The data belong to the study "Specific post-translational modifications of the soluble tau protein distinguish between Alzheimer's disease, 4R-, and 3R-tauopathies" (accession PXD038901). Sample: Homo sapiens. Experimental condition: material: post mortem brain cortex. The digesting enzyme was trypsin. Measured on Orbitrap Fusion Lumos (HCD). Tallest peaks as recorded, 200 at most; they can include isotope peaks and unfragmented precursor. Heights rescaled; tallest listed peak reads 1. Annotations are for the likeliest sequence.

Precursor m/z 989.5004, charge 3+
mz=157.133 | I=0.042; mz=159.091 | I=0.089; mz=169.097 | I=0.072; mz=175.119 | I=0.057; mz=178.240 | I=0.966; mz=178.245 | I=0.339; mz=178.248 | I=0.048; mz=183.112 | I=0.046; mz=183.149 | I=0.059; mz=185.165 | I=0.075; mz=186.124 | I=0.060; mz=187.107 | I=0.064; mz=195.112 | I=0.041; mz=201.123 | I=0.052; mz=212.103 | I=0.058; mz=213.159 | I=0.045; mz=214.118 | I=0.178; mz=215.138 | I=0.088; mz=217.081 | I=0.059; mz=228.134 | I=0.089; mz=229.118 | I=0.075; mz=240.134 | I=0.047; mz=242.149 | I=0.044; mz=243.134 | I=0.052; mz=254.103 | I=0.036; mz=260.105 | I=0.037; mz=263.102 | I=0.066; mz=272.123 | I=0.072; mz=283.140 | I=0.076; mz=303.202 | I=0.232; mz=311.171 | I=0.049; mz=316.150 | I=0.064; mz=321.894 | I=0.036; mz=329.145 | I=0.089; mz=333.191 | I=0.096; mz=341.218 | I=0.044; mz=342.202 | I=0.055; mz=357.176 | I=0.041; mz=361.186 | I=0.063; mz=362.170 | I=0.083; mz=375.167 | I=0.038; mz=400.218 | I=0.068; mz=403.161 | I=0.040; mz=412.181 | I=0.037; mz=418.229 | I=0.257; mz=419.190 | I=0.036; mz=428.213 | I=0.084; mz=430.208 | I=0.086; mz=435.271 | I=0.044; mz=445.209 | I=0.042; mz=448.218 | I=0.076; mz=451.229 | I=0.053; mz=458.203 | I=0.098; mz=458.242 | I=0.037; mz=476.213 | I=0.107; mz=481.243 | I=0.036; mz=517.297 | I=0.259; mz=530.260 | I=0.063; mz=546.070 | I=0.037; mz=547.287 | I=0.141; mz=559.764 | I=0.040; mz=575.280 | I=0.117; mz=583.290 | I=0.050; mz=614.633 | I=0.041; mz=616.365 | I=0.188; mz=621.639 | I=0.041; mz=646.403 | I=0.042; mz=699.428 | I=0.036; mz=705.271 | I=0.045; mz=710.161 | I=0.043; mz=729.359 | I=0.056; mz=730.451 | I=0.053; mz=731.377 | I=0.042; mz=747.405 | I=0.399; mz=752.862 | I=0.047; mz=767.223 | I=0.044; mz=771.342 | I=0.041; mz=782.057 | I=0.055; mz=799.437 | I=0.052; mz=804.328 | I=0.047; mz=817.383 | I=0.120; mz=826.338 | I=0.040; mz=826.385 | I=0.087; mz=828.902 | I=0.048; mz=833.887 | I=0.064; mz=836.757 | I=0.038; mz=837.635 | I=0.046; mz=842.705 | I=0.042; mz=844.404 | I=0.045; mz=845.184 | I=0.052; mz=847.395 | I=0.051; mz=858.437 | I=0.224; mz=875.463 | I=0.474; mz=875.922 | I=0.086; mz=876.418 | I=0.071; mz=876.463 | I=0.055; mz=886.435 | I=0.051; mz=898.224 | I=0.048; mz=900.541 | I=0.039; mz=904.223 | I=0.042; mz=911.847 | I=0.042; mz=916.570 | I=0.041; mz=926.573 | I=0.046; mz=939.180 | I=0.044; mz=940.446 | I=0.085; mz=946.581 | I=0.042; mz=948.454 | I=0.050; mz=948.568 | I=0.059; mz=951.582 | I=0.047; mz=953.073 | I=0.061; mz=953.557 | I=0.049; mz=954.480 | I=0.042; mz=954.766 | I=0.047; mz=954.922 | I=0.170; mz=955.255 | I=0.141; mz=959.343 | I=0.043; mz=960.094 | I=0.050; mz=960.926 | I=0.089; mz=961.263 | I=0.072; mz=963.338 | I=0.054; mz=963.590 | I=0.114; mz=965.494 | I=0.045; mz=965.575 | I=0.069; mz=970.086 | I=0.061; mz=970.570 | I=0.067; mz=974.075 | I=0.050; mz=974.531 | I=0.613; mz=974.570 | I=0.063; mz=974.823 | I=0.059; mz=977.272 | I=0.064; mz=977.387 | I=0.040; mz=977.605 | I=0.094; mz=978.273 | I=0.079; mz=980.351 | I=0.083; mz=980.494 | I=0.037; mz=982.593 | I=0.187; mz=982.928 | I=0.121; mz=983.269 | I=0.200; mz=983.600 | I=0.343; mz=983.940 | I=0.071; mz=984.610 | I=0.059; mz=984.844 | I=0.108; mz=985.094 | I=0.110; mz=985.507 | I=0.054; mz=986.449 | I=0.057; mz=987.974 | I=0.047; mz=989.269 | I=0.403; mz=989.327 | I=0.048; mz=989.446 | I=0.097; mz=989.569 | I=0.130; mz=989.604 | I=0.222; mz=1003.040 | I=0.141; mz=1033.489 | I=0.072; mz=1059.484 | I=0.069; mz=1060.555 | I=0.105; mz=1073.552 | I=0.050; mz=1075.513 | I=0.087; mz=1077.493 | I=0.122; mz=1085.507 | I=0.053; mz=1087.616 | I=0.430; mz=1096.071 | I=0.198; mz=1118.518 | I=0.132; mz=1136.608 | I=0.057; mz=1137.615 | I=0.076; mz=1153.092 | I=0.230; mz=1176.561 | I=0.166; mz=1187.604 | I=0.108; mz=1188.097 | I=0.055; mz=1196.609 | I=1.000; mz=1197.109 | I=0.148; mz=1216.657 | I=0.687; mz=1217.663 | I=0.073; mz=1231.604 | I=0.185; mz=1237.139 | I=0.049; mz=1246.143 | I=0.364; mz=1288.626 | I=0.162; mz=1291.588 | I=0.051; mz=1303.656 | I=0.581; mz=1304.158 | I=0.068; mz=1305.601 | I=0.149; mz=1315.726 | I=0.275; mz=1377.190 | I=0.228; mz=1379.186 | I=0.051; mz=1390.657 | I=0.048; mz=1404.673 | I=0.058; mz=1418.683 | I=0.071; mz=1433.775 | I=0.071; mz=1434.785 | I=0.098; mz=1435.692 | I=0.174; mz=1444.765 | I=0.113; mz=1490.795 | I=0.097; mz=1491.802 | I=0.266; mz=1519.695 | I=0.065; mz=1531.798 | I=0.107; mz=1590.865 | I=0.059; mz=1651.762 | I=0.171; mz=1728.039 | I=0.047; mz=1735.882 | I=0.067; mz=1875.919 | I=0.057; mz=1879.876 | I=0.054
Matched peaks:
169.097 → internal-VS-H2O
185.165 → internal-LV-CO
186.124 → a3
187.107 → internal-VS
201.123 → internal-EV-CO
213.159 → internal-LV
214.118 → b3
215.138 → internal-EL-CO
217.081 → internal-SE
228.134 → internal-VQ
229.118 → internal-EV
243.134 → internal-EL
260.105 → internal-QM
263.102 → internal-FD
272.123 → internal-VDG
303.202 → y3
316.150 → internal-SEV
333.191 → a4
341.218 → internal-LVQ
342.202 → internal-VEL
361.186 → b4
362.170 → internal-VFD
400.218 → y4-H2O
418.229 → y4
419.190 → internal-GVFD
445.209 → internal-MVVD
448.218 → a5
458.203 → b5-H2O
458.242 → internal-VQMV
476.213 → b5
517.297 → y5
547.287 → a6
559.764 → b11++
575.280 → b6
616.365 → y6
747.405 → y7
752.862 → b15-H2O++
817.383 → b16-H2O++
826.385 → b16++
847.395 → b9
858.437 → y8-NH3
875.463 → y8
875.922 → b17++
876.418 → b17++ iso1
876.463 → y8 iso1
940.446 → b18++
974.531 → y9
1003.040 → y18++
1060.555 → y19++
1087.616 → y10
1096.071 → y20++
1118.518 → b11
1153.092 → y21++
1187.604 → y22-H2O++
1188.097 → y22-H2O++ iso1
1196.609 → y22++
1197.109 → y22++ iso1
1216.657 → y11
1217.663 → y11 iso1
1231.604 → b12
1237.139 → y23-H2O++
1246.143 → y23++
1288.626 → b13
1303.656 → y24++
1304.158 → y24++ iso1
1315.726 → y12
1377.190 → y25++
1435.692 → b14
1444.765 → y13
1531.798 → y14
1651.762 → b16
1735.882 → y16
1879.876 → b18
Putative peptide: GGVFDVSNADRLGFSEVELVQMVVDGVK [0.99]
Modifications: none; Formula: C130H208N34O43S; Explained intensity: 53%; Bonds covered: 23 of 27; Protein: Creatine kinase B-type (CKB, P12277); Location: 331-358; Protein's organism: Homo sapiens; Measured neutral mass: 2965.479 Da; Peptide ends: one end was not made by the enzyme; Order not shown by the fragments: G1-V3, G26-K28